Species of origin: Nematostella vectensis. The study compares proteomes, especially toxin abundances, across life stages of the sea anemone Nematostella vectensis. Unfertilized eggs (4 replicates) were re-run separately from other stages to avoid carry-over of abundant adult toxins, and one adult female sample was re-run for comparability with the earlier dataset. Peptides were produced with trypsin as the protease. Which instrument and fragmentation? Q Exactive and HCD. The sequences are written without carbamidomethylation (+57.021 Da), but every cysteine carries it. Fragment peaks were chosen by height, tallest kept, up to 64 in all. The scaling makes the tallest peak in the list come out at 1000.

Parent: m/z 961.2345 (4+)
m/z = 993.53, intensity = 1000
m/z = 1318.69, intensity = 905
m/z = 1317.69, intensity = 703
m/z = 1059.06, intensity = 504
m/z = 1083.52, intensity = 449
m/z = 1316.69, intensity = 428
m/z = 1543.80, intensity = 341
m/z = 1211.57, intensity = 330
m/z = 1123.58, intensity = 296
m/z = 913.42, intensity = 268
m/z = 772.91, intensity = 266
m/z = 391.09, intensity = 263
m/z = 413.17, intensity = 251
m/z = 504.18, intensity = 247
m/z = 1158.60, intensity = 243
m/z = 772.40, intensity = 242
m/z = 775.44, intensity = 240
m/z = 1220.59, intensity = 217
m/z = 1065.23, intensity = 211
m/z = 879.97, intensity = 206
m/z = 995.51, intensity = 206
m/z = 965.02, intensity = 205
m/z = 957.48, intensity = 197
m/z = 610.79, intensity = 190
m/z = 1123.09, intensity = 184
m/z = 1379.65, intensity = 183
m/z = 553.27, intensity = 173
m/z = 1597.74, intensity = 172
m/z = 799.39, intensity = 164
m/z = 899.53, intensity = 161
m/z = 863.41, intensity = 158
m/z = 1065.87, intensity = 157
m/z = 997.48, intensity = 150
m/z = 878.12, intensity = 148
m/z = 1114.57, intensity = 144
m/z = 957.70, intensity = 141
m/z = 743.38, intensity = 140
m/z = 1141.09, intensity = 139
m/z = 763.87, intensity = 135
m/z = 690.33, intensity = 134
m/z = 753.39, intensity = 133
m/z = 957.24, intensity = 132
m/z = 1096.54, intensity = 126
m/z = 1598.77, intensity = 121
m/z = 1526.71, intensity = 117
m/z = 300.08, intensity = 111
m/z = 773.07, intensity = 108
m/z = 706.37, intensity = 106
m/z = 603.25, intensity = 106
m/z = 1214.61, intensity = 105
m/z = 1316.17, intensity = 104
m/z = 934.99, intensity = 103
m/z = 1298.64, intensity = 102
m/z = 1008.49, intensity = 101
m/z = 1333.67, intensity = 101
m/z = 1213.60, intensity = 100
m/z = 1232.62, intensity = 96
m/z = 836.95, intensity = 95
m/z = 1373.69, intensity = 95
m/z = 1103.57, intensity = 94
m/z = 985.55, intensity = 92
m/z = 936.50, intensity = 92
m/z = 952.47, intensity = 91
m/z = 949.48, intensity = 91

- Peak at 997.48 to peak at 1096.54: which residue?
  Between the peaks lies a gap of 99.06, matching valine (V), for which the residue mass is 99.07.

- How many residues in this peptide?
  36 residues in total.

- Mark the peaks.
  y5 553.27
y7 753.39
y8 913.42
y10 1083.52
y11 1220.59
y11++ 610.79
y12 1333.67
y14 1543.80
y14++ 772.40
y16++ 879.97
y17++ 936.50
y18++ 965.02
y19++ 993.53
y20++ 1059.06
y20+++ 706.37
y21++ 1123.09
y22++ 1158.60
y25++ 1316.17
y26++ 1373.69
y34+++ 1214.61
b9 997.48
b10 1096.54
b11 1211.57
b13 1379.65
b13++ 690.33
b14 1526.71
b14++ 763.87
b15 1597.74
b15++ 799.39
b16++ 863.41
y9-H2O 1008.49
y21-NH3++ 1114.57
y14++ M+1 772.91

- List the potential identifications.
  LSGDYNPLHVDPAFAQMGGLSKPILHGLCSLGYSAR
Certainty: 0.99